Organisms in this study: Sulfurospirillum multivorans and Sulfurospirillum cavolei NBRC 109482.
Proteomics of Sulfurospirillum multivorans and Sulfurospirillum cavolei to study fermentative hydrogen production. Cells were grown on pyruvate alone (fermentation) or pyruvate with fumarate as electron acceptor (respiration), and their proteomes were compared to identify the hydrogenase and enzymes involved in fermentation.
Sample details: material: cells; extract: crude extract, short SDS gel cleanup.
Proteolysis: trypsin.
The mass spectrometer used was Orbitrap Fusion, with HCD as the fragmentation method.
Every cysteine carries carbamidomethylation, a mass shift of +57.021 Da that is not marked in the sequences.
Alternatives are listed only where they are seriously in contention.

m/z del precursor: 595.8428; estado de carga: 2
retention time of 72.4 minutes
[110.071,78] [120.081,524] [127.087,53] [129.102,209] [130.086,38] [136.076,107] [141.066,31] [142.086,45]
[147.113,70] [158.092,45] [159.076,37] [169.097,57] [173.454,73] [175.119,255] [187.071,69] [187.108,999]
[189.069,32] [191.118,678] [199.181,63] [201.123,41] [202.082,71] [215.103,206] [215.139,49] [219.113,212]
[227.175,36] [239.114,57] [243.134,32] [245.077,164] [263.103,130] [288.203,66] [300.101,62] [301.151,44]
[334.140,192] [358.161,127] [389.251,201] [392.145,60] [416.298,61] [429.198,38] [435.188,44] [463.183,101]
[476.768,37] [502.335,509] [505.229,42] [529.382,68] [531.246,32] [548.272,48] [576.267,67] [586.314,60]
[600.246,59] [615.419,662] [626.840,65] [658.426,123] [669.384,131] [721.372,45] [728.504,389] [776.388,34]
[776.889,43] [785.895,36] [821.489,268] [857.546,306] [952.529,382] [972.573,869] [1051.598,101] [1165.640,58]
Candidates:
1. AFDELILTLR - 99%
Elemental formula: C55H91N13O16 | Calculated monoisotopic mass: 1189.6707 Da | Error: +0.3 ppm | Intensity explained: 59% | Cleavages seen: 8 of 9 | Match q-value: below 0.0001
Identified fragments:
- 120.08: imm. F
- 158.09: y_1-NH3
- 175.12: y_1
- 191.12: a_2
- 199.18: int LI-CO
- 215.14: int LT
- 219.11: b_2
- 227.18: int LI
- 243.13: int EL
- 245.08: int DE
- 263.10: int FD
- 288.20: y_2
- 334.14: b_3
- 358.16: int DEL
- 389.25: y_3
- 392.15: int FDE
- 435.19: a_4
- 463.18: b_4
- 502.34: y_4
- 505.23: int FDEL
- 548.27: a_5
- 576.27: b_5
- 615.42: y_5
- 728.50: y_6
- 857.55: y_7
- 972.57: y_8
Another precursor seems to contribute: DVEGMSNVMYEILKR, charge 3, m/z 595.30; its peaks: b_2 215.10, y_3 416.30, y_4 529.38, y_5 658.43, y_6 821.49, y_7 952.53, y_8 1051.60, y_9 1165.64